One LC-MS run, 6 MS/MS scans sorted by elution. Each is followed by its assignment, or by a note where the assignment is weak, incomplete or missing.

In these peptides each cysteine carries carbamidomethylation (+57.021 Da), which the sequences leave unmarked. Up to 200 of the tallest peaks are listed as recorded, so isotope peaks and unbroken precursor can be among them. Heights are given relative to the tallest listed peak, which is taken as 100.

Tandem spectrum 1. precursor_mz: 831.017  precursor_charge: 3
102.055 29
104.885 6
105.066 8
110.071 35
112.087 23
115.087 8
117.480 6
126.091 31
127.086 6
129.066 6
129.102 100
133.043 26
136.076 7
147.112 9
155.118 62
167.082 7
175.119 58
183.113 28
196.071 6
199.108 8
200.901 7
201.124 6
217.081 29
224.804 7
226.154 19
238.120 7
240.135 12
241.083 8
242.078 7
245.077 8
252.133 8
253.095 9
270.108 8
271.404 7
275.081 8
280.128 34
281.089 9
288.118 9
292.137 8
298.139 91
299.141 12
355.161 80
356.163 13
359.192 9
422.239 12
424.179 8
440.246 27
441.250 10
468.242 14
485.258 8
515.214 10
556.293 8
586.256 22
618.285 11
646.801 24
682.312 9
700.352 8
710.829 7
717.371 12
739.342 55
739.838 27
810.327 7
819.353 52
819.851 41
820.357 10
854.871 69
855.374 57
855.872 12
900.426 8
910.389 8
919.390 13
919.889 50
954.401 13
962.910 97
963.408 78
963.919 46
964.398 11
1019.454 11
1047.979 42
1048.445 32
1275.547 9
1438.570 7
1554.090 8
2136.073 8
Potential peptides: {"S[+79.9663]LDGLSEACGGAGSSGSAESGAGGGRR with an M+1 precursor": "99%"}
Elemental formula: C91H153N34O44PS
Order not fixed by the main ion series: S1-L2, S14-E19, S20-R26
Ions assigned: y22++ 962.91; b3-H3PO4 298.14; b4-H3PO4 355.16; y22++ 13C 963.41; y20++ 854.87; y1 175.12; y20++ 13C 855.37; y18++ 739.34; y19++ 819.35; y21++ 13C 919.89; y24++ 1047.98; y19++ 13C 819.85; imm E 102.06; internal SE 217.08; b2-H3PO4 183.11; y18++ 13C 739.84; imm C(cam) 133.04; y15++ 646.80; imm R-NH3 112.09; b5-H3PO4 468.24; y21++ 919.39; y22-NH3++ 954.40; b4-H3PO4 13C 356.16; y8 717.37; y20++ 13C2 855.87; b3-H3PO4 13C 299.14; y14++ 618.29; y23++ 1019.45; y19++ 13C2 820.36; a2 253.10; y15-NH3 1275.55; b2 281.09; internal SEA 288.12; y8++ 359.19; y16++ 682.31; internal CGG 275.08; y21-H2O++ 910.39; internal SEA-H2O 270.11; y6-NH3 556.29; y8-NH3 700.35; y10-NH3 900.43; y5-NH3 485.26; y17++ 710.83; internal GA 129.07; internal LS 201.12

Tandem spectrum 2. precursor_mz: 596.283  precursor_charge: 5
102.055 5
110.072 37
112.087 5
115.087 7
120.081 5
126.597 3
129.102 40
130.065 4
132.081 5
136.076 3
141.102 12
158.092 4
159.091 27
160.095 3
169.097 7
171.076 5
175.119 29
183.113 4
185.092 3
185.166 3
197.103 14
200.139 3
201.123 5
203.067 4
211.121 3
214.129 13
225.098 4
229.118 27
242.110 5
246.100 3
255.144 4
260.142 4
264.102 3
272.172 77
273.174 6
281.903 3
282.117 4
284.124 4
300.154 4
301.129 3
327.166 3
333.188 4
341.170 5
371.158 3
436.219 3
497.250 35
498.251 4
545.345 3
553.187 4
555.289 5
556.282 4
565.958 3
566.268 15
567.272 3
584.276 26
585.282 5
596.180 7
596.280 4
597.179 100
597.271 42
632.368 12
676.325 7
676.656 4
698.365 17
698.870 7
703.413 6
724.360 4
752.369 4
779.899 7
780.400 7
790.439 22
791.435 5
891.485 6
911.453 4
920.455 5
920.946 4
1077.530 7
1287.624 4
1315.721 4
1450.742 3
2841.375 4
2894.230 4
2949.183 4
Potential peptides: {"GRPADSPATWGSHYGS[+79.9663]KSTERLPGEPR with an M+1 precursor": "50%", "GRPADSPATWGSHYGSKS[+79.9663]TERLPGEPR with an M+1 precursor": "30%", "GRPADSPATWGSHYGSKST[+79.9663]ERLPGEPR with an M+1 precursor": "10%"}
The peaks do not settle the modification site.
Ions assigned under the best match: y2 272.17; imm H 110.07; b5 497.25; y1 175.12; imm W 159.09; b6 584.28; y13-H3PO4++ 698.37; b6-H2O 566.27; b2-NH3 197.10; b2 214.13; internal PA-CO 141.10; internal PA 169.10; y13-H3PO4++ 13C 698.87; y14-H3PO4++ 13C 780.40; y14-H3PO4++ 779.90; y2 13C 273.17; b7++ 341.17; y5 555.29; imm R-NH3 112.09; b6 13C 585.28; imm E 102.06; y17-H3PO4++ 920.46; b8 752.37; y1-NH3 158.09; internal PAD 284.12; internal SH 225.10; a6 556.28; internal GSH 282.12; y2-NH3 255.14; b5 13C 498.25; internal DS 203.07; b6-H2O 13C 567.27; imm Y 136.08; internal PADS 371.16; internal HY 301.13; imm W 13C 160.10; internal SP 185.09

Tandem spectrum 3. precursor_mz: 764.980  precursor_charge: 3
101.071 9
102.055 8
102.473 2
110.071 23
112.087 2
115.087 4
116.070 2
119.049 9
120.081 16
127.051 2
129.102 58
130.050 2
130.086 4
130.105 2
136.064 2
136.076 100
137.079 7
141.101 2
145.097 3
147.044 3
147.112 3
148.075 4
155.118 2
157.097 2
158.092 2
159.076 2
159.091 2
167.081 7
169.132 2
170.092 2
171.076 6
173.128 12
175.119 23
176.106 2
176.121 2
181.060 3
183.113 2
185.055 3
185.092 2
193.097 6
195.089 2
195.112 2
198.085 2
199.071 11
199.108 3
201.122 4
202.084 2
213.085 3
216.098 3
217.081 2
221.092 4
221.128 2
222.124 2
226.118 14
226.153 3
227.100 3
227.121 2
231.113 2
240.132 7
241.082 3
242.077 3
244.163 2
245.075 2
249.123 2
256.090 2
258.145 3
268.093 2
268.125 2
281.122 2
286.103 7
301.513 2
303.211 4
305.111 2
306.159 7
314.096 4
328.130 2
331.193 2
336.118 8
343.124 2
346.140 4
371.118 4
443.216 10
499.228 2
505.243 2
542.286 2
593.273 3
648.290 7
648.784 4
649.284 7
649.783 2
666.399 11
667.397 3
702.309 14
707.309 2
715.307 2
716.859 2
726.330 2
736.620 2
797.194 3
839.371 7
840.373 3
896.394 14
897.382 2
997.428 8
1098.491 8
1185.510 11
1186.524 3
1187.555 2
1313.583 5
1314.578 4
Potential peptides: {"YGDS[+79.9663]EFTVQSTTGHCVHMR with an M+1 precursor": "70%", "YGDSEFT[+79.9663]VQSTTGHCVHMR with an M+1 precursor": "25%"}
The peaks do not settle the modification site.
Ions assigned under the best match: imm Y 136.08; y1 175.12; imm H 110.07; imm F 120.08; y7 896.39; y5 702.31; internal TV-CO 173.13; y10 1185.51; y3 443.22; imm Q 101.07; y8 997.43; imm E 102.06; y9 1098.49; b3 336.12; y11-H2O++ 648.29; y6 839.37; y2 306.16; imm Y 13C 137.08; a2 193.10; y11 1313.58; internal TV 201.12; y11 13C 1314.58; b2 221.09; internal QS 216.10; y10++ 593.27; y6 13C 840.37; y4 542.29; internal FT-H2O 231.11; imm R-NH3 112.09; internal FT 249.12; y8++ 499.23; internal TV-H2O 183.11; internal QS-H2O 198.09; internal GH 195.09; y1-NH3 158.09; y1 13C 176.12; internal TG 159.08; internal FT-CO 221.13

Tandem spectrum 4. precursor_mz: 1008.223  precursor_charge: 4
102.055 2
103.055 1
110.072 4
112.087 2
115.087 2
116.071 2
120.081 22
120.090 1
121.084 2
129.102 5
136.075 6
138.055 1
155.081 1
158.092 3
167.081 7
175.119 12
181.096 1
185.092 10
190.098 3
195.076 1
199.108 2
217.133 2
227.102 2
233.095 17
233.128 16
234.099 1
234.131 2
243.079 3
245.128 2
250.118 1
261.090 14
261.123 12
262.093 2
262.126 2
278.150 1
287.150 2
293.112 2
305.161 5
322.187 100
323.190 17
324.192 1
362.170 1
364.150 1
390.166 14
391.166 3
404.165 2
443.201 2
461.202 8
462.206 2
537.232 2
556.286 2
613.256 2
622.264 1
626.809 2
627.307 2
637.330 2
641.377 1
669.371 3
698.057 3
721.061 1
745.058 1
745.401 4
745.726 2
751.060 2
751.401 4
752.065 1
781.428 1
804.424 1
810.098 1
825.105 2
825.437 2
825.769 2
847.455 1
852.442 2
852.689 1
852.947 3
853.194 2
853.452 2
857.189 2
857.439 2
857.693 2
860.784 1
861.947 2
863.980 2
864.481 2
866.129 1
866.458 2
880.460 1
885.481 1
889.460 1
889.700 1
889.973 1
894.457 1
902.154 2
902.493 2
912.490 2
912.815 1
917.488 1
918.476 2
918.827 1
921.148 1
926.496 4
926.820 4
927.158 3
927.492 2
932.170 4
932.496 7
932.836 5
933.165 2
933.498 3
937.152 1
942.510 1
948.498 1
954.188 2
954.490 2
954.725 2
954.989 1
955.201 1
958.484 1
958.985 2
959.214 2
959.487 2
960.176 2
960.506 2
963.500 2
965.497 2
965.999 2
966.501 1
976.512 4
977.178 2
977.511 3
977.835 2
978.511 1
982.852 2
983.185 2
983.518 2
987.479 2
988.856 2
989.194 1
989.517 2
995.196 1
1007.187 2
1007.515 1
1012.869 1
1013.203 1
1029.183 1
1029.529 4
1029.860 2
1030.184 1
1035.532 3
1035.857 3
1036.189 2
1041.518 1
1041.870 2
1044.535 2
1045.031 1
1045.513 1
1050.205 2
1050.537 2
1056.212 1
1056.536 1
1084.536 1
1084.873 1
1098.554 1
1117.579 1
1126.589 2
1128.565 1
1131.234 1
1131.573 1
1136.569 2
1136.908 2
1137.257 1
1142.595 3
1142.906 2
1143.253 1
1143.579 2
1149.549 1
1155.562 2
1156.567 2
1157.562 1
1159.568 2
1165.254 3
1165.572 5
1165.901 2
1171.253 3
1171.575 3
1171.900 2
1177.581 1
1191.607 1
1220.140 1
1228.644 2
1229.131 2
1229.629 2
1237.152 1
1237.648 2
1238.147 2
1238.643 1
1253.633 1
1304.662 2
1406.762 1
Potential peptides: {"EMFPYEAST[+79.9663]PTGIS[+79.9663]ASCRRPIKGAAGRPLELSDFR with an M+2 precursor": "10%", "EMFPYEAST[+79.9663]PTGISAS[+79.9663]CRRPIKGAAGRPLELSDFR with an M+2 precursor": "10%", "EMFPYEAS[+79.9663]T[+79.9663]PTGISASCRRPIKGAAGRPLELSDFR with an M+2 precursor": "5%", "EMFPY[+79.9663]EAST[+79.9663]PTGISASCRRPIKGAAGRPLELSDFR with an M+2 precursor": "5%"}
The peaks do not settle the modification site.
Ions assigned under the best match: y2 322.19; imm F 120.08; y2 13C 323.19; a2 233.10; internal PY-CO 233.13; internal PYE 390.17; b2 261.09; y1 175.12; internal PY 261.12; internal PYEA 461.20; imm Y 136.08; y2-NH3 305.16; y8 976.51; y8 13C 977.51; b2-H2O 243.08; y1-NH3 158.09; internal PYE 13C 391.17; internal FP 245.13; internal YE 293.11; y16++ 863.98; y5 637.33; internal FP-CO 217.13; imm R-NH3 112.09; internal PT 199.11; internal FPYE 537.23; internal PY-CO 13C 234.13; a1 102.06; internal PYEA 13C 462.21; internal PY 13C 262.13; y16++ 13C 864.48; imm F 13C 121.08; b2 13C 262.09; y2 13C2 324.19; internal YEA 364.15; a2 13C 234.10; y22-H2O++ 1253.63; internal PT-H2O 181.10; y8 13C2 978.51

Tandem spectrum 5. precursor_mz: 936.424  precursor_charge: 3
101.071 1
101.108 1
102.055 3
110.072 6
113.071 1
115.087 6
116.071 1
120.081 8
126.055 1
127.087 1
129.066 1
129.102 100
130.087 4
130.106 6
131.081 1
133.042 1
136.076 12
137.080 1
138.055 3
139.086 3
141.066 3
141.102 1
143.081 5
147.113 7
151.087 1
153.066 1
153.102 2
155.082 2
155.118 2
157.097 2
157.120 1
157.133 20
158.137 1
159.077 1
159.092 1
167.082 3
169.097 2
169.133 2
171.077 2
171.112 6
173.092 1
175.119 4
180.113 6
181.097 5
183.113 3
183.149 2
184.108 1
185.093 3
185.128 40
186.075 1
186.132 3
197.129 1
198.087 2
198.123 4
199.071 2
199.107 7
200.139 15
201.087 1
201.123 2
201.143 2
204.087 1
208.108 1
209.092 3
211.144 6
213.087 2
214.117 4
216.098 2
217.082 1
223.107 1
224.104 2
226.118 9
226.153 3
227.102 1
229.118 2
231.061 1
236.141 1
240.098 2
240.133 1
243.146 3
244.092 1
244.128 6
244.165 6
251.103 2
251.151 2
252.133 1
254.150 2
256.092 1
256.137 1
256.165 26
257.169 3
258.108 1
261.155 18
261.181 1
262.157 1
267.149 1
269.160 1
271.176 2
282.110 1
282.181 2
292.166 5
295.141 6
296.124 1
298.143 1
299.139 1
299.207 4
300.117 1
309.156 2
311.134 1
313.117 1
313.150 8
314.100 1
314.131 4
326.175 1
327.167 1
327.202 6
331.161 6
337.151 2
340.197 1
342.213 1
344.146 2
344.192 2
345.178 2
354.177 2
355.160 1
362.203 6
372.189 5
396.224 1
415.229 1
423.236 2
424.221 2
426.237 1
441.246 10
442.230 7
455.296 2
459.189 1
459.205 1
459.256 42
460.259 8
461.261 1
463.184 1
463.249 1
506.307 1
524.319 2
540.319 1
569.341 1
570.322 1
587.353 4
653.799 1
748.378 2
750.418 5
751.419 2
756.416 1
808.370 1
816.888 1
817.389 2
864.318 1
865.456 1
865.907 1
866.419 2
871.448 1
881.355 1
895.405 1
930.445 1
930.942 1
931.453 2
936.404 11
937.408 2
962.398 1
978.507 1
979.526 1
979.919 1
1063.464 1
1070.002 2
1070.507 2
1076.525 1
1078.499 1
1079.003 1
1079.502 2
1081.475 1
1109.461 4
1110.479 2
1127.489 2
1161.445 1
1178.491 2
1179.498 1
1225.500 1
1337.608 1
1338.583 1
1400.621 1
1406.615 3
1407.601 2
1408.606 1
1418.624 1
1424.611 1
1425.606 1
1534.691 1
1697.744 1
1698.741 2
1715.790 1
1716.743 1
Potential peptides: {"LAAAKS[+79.9663]LDFFRS[+79.9663]MDDIDYKPTNK with an M+1 precursor": "95%"}
Elemental formula: C118H186N30O43P2S
Order not fixed by the main ion series: L1-A2, S6-D17
Ions assigned: y1-H2O 129.10; y4 459.26; b2 185.13; b3 256.17; a2 157.13; y2 261.16; internal AK 200.14; imm Y 136.08; y4-H2O 441.25; imm F 120.08; internal PTN 313.15; y4 13C 460.26; y4-NH3 442.23; y1 147.11; internal PT 199.11; y3 362.20; y2-NH3 244.13; y1-H2O 13C 130.11; internal FF 295.14; internal PT-CO 171.11; b4 327.20; internal AA-CO 115.09; y6 750.42; internal PT-H2O 181.10; internal AA 143.08; internal YK 292.17; a4 299.21; y5 587.35; internal AAA 214.12; y1-NH3 130.09; b3 13C 257.17; y2-H2O 243.15; b2 13C 186.13; internal KP 226.15; y7-H2O++ 424.22; internal AAK 271.18; internal TN 216.10; internal LD-CO 201.12; b5 455.30; internal DDI 344.15; b6-H3PO4 524.32; y3-H2O 344.19; internal LD 229.12; y3-NH3 345.18; y18-H3PO4++ 1127.49; internal TN-H2O 198.09; y6 13C 751.42; internal AK 13C 201.14; y2 13C 262.16; y22-NH3++ 1338.58; internal AAAK 342.21; a2 13C 158.14; y9-NH3 1076.53; y5-NH3 570.32; y2++ 131.08; y3-NH3++ 173.09; internal DD 231.06; y4 13C2 461.26; y5-H2O 569.34; b14-H3PO4++ 808.37; internal FF-CO 267.15; imm K 101.11; imm Y 13C 137.08

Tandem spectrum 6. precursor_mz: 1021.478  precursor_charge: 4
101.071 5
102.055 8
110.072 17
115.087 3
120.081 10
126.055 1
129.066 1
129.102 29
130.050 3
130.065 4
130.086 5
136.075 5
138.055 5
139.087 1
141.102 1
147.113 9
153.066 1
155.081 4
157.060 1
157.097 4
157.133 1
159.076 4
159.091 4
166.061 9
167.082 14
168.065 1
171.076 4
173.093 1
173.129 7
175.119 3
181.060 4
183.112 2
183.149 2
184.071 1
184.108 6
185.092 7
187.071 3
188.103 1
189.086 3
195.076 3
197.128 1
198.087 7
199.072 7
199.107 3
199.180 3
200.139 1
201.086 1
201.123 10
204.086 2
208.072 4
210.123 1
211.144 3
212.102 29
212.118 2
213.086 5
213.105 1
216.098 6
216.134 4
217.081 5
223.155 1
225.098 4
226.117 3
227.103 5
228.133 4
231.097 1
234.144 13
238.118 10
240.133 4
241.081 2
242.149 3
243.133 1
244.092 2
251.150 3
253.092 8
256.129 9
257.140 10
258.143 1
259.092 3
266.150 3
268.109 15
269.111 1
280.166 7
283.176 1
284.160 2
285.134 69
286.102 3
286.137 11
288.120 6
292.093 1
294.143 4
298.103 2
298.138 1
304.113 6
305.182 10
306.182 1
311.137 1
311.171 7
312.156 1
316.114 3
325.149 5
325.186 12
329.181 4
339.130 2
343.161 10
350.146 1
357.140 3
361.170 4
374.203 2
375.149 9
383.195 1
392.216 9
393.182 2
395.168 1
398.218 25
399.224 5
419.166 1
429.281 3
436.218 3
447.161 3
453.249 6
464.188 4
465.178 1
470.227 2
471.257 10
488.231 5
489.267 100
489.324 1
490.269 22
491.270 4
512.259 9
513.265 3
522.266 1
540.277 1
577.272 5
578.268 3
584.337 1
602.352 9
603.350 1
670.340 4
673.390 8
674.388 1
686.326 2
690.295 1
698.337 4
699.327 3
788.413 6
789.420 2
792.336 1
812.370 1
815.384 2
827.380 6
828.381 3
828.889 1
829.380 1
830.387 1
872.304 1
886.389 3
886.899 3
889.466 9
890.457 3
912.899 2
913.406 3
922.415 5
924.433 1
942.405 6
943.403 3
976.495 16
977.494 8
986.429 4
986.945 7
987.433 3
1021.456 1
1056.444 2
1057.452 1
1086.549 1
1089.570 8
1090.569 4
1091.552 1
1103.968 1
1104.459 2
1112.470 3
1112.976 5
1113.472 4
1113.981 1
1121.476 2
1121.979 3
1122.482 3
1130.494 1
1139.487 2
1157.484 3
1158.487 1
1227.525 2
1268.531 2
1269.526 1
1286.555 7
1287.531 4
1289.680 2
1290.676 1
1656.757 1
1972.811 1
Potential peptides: {"FHINWEDNTEKLEDAESSNPNLQS[+79.9663]LLSTDALPSASK with an M+2 precursor": "50%", "FHINWEDNTEKLEDAESS[+79.9663]NPNLQSLLSTDALPSASK with an M+2 precursor": "25%", "FHINWEDNTEKLEDAES[+79.9663]SNPNLQSLLSTDALPSASK with an M+2 precursor": "15%"}
The peaks do not settle the modification site.
Ions assigned under the best match: y5 489.27; b2 285.13; y1-H2O 129.10; internal NP 212.10; b3 398.22; y5 13C 490.27; imm H 110.07; y10 976.50; internal PS-H2O 167.08; y2 234.14; internal PNL 325.19; b2 13C 286.14; y3 305.18; internal LS 201.12; internal PSAS 343.16; a2 257.14; internal PSA-H2O 238.12; imm F 120.08; y5-H2O 471.26; b4 512.26; internal PSA 256.13; y6 602.35; y4 392.22; y1 147.11; y9 889.47; internal AESS 375.15; y11 1089.57; y10 13C 977.49; imm E 102.06; y7 673.39; internal LS-CO 173.13; internal ES-H2O 199.07; internal PS 185.09; b10 1286.56; internal NT-H2O 198.09; internal NP-CO 184.11; internal NT 216.10; internal ESS 304.11; y8 788.41; internal AES 288.12; b6 827.38; b7 942.41; b3 13C 399.22; y1-NH3 130.09; internal TE-H2O 213.09; imm Q 101.07; internal ES 217.08; internal EK-H2O 240.13; imm W 159.09; b5 698.34; internal ST-H2O 171.08; y11 13C 1090.57; a5 670.34; y2-H2O 216.13; internal SA 159.08; internal IN 228.13; y5 13C2 491.27; b16++ 986.43; internal PS-CO 157.10; b19-NH3++ 1121.98; internal DA 187.07; internal EDA 316.11; internal HI 251.15; internal LQ 242.15; b9 1157.48; b4 13C 513.27; internal ESS-H2O 286.10; internal LP 211.14; b19-NH3++ 13C 1122.48; b6 13C 828.38; b7 13C 943.40; b15-NH3++ 913.41; internal ST 189.09; b14++ 13C 886.90; b14++ 886.39; b9-H2O 1139.49; y8 13C 789.42; y4-H2O 374.20; b15-H2O++ 912.90; b19-H2O++ 1121.48; b8 1056.44; internal LS-H2O 183.11; internal LP-CO 183.15; internal EDA-H2O 298.10; b10-H2O 1268.53; b21-NH3++ 1227.53; internal LE 243.13; y6-H2O 584.34; b10-H2O 13C 1269.53; internal NP 13C 213.11; b8 13C 1057.45; internal AE 201.09; internal NT-CO 188.10; internal IN-CO 200.14; internal HI-CO 223.16; y3 13C 306.18; y6 13C 603.35; b19++ 1130.49; b6 13C2 829.38; internal TE 231.10; internal EK 258.14; b9 13C 1158.49; b13 1656.76; y7 13C 674.39; internal AE-CO 173.09

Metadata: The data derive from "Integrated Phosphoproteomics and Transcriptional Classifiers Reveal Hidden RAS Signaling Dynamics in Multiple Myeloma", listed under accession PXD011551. Taxon: Homo sapiens. Sample conditions: health: multiple myeloma; strain: MM.1S; extract: phosphopeptide enrichment (Fe3+-IMAC). The peptides come from proteins digested with trypsin. Setup: Q Exactive Plus, HCD.